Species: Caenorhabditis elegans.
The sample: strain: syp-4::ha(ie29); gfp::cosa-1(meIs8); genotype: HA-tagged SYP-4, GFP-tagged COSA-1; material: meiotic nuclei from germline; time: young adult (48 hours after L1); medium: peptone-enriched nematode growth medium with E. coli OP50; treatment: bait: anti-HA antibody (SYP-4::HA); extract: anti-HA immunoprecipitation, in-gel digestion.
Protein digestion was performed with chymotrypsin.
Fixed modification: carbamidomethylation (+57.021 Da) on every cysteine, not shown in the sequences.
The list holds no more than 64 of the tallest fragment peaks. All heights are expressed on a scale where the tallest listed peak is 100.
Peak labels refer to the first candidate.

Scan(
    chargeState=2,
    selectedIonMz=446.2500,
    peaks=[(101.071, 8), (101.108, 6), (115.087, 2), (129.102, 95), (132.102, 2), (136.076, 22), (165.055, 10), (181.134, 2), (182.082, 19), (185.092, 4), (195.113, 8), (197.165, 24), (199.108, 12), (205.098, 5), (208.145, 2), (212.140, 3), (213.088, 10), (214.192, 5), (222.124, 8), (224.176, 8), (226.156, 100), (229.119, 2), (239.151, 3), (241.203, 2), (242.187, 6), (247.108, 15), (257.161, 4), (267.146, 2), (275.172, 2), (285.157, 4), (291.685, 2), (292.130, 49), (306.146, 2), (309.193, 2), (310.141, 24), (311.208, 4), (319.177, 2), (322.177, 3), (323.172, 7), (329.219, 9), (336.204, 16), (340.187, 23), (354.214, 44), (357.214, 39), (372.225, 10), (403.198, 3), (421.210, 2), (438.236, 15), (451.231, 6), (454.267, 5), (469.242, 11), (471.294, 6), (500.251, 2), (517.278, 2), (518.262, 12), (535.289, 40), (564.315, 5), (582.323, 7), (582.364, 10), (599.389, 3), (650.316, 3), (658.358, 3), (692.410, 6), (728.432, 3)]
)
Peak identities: 101.071 (Imm-Q) | 101.108 (a1) | 136.076 (Imm-Y) | 182.082 (y1) | 214.192 (a2) | 224.176 (b2-H2O) | 242.187 (b2) | 291.685 (b5++) | 292.130 (y2-H2O) | 310.141 (y2) | 329.219 (a3) | 340.187 (b3-NH3) | 354.214 (int PKQ) | 357.214 (b3) | 421.210 (y3-NH3) | 438.236 (y3) | 454.267 (b4) | 469.242 (int DPKQ) | 517.278 (y4-H2O) | 518.262 (y4-NH3) | 535.289 (y4) | 582.364 (b5) | 650.316 (y5) | 692.410 (b6-H2O)
Possible identities: {"KIDPKQY": "high"}
Mods: none; Elemental formula: C41H66N10O12; Theoretical neutral mass: 890.4862 Da; Precursor error: -0.8 ppm; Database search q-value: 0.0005; From protein: Glutamate dehydrogenase (gdh-1, Q23621); Organism: Caenorhabditis elegans; Residues whose order the peaks leave open: K1-I2